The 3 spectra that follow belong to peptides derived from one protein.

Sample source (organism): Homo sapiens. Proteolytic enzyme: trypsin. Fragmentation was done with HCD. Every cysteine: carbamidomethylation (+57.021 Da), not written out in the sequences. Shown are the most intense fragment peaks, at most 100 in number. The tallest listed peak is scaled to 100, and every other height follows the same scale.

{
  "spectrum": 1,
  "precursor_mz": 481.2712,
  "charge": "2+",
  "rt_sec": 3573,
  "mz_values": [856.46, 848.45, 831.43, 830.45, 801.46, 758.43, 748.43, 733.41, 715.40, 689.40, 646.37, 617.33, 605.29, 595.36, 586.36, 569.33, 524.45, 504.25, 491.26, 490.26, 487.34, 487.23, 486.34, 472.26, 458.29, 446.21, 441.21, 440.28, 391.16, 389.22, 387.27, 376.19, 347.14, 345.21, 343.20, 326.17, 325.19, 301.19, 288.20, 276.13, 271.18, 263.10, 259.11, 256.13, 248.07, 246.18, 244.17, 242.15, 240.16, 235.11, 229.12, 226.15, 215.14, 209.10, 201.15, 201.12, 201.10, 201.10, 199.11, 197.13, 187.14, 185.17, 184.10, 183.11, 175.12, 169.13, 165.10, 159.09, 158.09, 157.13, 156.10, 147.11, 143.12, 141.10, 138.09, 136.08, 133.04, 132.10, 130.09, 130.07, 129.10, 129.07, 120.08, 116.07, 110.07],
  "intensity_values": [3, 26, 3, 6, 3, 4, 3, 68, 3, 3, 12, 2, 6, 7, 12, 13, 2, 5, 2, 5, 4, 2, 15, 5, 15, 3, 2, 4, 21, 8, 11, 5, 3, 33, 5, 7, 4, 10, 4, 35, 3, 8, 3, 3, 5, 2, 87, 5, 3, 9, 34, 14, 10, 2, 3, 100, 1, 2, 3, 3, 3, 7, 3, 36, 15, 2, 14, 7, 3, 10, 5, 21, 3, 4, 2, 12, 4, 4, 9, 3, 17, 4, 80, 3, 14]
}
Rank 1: LDFQITPK (0.99)
Assignments:
  120.08 immonium F
  129.10 y1-H2O
  130.09 y1-NH3
  147.11 y1
  187.14 internal IT-CO
  197.13 internal IT-H2O
  199.11 internal TP
  201.12 a2
  215.14 internal IT
  226.15 y2-H2O
  229.12 b2
  235.11 internal DF-CO
  242.15 internal QI
  244.17 y2
  263.10 internal DF
  276.13 internal FQ
  325.19 internal QIT-H2O
  343.20 internal QIT
  345.21 y3
  376.19 b3
  389.22 internal FQI
  391.16 internal DFQ
  440.28 y4-H2O
  458.29 y4
  490.26 internal FQIT
  504.25 b4
  569.33 y5-NH3
  586.36 y5
  617.33 b5
  830.45 y7-H2O
  831.43 y7-NH3
  848.45 y7

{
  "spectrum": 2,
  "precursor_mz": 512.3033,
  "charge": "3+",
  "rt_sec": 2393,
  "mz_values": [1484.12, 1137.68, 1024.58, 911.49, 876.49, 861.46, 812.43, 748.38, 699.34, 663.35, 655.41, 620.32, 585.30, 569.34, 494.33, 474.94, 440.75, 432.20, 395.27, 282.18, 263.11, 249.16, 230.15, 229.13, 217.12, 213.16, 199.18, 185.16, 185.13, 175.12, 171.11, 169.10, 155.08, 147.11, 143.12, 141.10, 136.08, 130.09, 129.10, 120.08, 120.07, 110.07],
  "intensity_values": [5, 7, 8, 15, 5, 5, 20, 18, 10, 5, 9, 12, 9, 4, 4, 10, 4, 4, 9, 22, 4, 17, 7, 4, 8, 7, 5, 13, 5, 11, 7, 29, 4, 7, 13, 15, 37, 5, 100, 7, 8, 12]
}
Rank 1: TKPALLVLNHETAK (0.99)
Assignments:
  110.07 immonium H
  129.10 y1-H2O
  130.09 y1-NH3
  147.11 y1
  230.15 b2
  282.18 internal PAL
  395.27 internal PALL
  585.30 y5
  699.34 y6
  812.43 y7
  911.49 y8
  1024.58 y9

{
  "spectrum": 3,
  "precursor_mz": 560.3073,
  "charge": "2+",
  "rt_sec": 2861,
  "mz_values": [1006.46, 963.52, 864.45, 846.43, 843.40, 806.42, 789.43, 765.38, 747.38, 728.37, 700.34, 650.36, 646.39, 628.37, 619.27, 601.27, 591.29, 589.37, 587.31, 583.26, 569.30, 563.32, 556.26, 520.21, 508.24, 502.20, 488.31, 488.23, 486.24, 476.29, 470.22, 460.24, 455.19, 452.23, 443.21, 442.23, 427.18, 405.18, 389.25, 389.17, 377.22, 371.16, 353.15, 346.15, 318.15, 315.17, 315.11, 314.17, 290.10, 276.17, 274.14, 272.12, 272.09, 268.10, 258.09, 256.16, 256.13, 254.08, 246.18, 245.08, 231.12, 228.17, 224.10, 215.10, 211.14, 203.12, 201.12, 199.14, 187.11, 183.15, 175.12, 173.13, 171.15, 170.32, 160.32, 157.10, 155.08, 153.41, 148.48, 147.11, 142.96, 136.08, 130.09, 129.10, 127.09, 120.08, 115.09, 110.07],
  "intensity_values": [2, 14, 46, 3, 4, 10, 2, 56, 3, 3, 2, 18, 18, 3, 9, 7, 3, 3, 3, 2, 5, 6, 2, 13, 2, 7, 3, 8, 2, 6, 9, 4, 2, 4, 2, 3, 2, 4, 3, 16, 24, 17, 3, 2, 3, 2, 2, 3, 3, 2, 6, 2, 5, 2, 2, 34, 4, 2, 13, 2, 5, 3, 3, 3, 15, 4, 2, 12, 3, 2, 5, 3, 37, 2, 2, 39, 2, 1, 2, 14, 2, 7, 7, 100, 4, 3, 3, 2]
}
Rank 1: GVVVN[+0.9840]SSVMVK (0.99)
Assignments:
  129.10 a2
  130.09 y1-NH3
  147.11 y1
  157.10 b2
  171.15 internal VV-CO
  187.11 internal SV
  199.14 internal VV
  203.12 internal VM-CO
  215.10 internal VN[+0.9840]
  228.17 a3
  231.12 internal VM
  246.18 y2
  256.13 internal SSV-H2O
  256.16 b3
  272.09 internal N[+0.9840]SS-H2O
  274.14 internal SSV
  290.10 internal N[+0.9840]SS
  314.17 internal VVN[+0.9840]
  318.15 internal SVM
  377.22 y3
  389.17 internal VN[+0.9840]SS
  405.18 internal SSVM
  476.29 y4
  563.32 y5
  650.36 y6
  747.38 y7-H2O
  765.38 y7
  846.43 y8-H2O
  864.45 y8
  963.52 y9

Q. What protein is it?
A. Cholesteryl ester transfer protein (CETP, P11597).

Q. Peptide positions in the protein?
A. TKPALLVLNHETAK (33-46), GVVVNSSVMVK (354-364), LDFQITPK (402-409).

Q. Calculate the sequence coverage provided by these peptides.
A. covered=33; length=493 residues; coverage=7%